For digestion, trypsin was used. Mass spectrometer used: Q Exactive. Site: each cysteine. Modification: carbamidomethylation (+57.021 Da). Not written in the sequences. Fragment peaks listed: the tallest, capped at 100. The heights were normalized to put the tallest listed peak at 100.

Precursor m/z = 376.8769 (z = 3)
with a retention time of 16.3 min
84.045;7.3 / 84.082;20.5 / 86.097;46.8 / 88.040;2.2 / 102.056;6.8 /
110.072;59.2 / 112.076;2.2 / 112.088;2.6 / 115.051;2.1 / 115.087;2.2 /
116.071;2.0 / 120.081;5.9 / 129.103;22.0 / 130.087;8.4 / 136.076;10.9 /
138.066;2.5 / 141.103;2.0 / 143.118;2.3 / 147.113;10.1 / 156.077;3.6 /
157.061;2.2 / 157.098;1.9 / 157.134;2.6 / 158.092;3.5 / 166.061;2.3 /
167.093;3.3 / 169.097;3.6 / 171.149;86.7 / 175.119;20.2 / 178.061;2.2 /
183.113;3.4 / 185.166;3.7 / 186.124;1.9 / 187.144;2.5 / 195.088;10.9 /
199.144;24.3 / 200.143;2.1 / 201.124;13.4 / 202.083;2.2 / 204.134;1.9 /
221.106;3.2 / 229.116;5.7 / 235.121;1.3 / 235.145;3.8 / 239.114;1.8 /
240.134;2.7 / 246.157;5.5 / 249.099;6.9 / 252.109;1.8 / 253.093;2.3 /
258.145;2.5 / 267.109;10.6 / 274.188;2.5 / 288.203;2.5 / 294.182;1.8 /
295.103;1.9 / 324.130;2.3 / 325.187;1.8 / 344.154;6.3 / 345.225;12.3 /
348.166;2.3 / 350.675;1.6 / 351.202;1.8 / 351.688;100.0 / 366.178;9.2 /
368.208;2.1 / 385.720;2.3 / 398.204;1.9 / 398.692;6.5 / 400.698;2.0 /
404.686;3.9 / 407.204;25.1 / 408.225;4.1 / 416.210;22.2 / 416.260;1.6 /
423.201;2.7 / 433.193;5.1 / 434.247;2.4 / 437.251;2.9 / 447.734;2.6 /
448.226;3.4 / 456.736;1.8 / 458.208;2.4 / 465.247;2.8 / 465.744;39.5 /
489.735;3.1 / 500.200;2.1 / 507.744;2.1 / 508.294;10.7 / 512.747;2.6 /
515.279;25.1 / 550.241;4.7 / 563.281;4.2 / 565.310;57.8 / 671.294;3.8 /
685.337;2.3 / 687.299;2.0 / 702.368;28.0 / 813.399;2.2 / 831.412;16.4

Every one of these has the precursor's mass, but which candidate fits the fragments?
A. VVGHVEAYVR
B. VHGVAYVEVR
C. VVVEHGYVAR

Option C, VVVEHGYVAR. Ion types: b and y; matched: 7 for A, 3 for B and 12 for C.

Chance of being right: 99%
Peak annotations:
84.05	imm(E-H2O)
102.06	imm(E)
110.07	imm(H)
112.09	imm(R-NH3)
136.08	imm(Y)
158.09	y1-NH3+
167.09	internal-HG-CO
171.15	a2+
175.12	y1+
195.09	internal-HG
199.14	b2+
201.12	internal-VE-CO
229.12	internal-VE
239.11	internal-EH-CO
246.16	y2+
249.10	internal-EH-H2O
267.11	internal-EH
324.13	internal-EHG
345.23	y3+
348.17	internal-VEH-H2O
351.69	y6++
366.18	internal-VEH
407.20	y7-H2O++
416.21	y7++
423.20	internal-VEHG
456.74	y8-H2O++
465.25	internal-VVEH
465.74	y8++
508.29	y4+
515.28	y9++
565.31	y5+
685.34	y6-NH3+
702.37	y6+
813.40	y7-H2O+
831.41	y7+